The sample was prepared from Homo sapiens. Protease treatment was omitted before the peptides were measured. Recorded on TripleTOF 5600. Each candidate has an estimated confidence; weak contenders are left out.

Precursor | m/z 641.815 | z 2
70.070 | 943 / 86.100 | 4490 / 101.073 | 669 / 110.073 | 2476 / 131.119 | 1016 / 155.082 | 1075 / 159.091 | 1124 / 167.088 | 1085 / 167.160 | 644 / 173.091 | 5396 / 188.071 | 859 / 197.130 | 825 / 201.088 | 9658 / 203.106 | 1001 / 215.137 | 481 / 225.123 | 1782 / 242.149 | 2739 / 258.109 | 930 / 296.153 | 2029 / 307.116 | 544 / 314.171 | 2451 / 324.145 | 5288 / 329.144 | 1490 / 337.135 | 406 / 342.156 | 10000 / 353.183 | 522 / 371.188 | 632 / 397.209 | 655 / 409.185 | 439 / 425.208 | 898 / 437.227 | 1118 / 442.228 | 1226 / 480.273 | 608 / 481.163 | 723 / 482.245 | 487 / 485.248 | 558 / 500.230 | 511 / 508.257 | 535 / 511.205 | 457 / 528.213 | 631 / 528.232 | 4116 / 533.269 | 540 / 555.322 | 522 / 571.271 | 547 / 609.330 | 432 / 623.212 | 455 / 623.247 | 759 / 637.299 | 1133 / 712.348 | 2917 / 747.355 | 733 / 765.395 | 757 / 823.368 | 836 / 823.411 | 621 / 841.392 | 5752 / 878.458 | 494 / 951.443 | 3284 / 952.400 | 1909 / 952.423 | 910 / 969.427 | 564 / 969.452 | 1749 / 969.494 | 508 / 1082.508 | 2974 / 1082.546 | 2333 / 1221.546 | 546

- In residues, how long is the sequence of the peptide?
  The peptide has 10 residues.

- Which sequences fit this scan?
  AELQEALWHW
Reliability: 99%

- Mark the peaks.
  110.073 immonium H, 159.091 immonium W, 173.091 a(2), 201.088 b(2), 242.149 internal LQ, 258.109 internal QE, 314.171 b(3), 324.145 y(2)-H2O, 329.144 internal QEA, 342.156 y(2), 425.208 b(4)-NH3, 437.227 internal LWH, 442.228 b(4), 500.230 internal ELQE, 528.232 y(3), 533.269 y(8)-NH3++, 571.271 b(5), 712.348 y(5), 841.392 y(6), 951.443 y(7)-H2O, 952.423 y(7)-NH3, 969.452 y(7), 1082.546 y(8)